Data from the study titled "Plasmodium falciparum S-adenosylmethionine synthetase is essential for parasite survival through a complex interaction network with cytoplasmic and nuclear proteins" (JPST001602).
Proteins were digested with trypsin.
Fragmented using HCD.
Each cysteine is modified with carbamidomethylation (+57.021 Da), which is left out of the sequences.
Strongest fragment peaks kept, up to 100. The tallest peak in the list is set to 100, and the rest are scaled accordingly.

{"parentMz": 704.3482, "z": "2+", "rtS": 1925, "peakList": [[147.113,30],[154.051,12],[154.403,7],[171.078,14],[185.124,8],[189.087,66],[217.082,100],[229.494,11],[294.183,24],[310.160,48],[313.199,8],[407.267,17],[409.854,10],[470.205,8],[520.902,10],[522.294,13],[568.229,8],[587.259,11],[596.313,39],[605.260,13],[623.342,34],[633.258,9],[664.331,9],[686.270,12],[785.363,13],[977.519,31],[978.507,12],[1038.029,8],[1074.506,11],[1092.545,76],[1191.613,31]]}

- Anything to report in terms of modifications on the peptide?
  Yes, report biotinylation on K5.

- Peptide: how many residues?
  10 residues.

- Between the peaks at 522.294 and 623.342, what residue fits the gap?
  The gap comes to 101.048. The residue that fits is threonine (T), residue mass 101.048.

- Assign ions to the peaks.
  147.11,y1 +K
294.18,y2 +F
407.27,y3 +L
522.29,y4 +D
623.34,y5 +T
977.52,y6 +K[+226.0776]
1092.55,y7 +D
1191.61,y8 +V
596.31,y8^2+
217.08,b2 +SE
189.09,a2
470.21,internal DK[+226.0776]

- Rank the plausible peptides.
  SEVDK[+226.0776]TDLFK (0.90)

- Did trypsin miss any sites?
  Missed sites: 0.